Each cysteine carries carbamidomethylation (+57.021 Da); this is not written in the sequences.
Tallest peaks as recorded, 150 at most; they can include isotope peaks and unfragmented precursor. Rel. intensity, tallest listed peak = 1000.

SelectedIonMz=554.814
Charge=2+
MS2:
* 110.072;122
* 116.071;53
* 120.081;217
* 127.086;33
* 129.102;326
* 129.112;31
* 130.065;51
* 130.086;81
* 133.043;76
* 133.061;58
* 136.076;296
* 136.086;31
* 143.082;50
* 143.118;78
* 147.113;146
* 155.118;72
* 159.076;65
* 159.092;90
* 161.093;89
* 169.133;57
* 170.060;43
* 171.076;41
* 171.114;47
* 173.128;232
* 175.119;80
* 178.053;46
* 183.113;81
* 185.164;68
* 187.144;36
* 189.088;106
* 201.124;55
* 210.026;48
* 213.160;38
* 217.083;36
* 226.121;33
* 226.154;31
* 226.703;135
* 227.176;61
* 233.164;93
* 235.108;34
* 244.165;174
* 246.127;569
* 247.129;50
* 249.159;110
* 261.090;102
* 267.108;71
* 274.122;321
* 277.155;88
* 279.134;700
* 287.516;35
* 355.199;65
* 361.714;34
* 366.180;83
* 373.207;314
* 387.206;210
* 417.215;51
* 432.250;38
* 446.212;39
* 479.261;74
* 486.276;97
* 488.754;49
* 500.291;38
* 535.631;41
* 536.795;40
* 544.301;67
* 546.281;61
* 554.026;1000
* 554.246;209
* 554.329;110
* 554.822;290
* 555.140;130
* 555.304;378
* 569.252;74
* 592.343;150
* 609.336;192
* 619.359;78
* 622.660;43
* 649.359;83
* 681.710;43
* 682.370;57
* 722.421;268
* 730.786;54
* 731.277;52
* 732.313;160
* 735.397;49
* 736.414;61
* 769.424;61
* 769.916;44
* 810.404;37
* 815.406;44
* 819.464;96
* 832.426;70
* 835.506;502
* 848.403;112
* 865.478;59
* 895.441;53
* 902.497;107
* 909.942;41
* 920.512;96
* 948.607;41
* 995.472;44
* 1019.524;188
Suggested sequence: CLLLVHEPK 99%
Modifications: only the fixed ones; Formula: C50H85N13O13S; Calculated monoisotopic mass: 1107.6111 Da; Intensity explained: 31%; Bond coverage: 6 of 8; Source protein: Kinesin-like protein KIF2C (KIF2C, Q99661); Location: 287-295; Measured neutral mass: 1107.613 Da; Order taken from the database: C1-L2, V5-H6
Peak labels:
147.113 → y1
244.165 → y2
373.207 → y3
609.336 → y5
722.421 → y6
361.714 → y6++
835.506 → y7
274.122 → b2
387.206 → b3
500.291 → b4
736.414 → b6
129.102 → y1-H2O
130.086 → y1-NH3
226.154 → y2-H2O
355.199 → y3-H2O
133.043 → a1
246.127 → a2
366.180 → int. VHE
479.261 → int. LVHE
110.072 → imm(H)
247.129 → a2 M+1

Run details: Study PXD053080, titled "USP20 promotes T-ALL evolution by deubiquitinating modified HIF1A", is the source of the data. Taxonomy: Homo sapiens. Sample details: material: cell lysate immunoprecipitate; genotype: USP20-Flag overexpression; treatment: control IgG pull-down. Proteolytic enzyme: trypsin. The experiment used Orbitrap Exploris 480 as its mass spectrometer. Note that fragments of known charge are reported as if singly charged.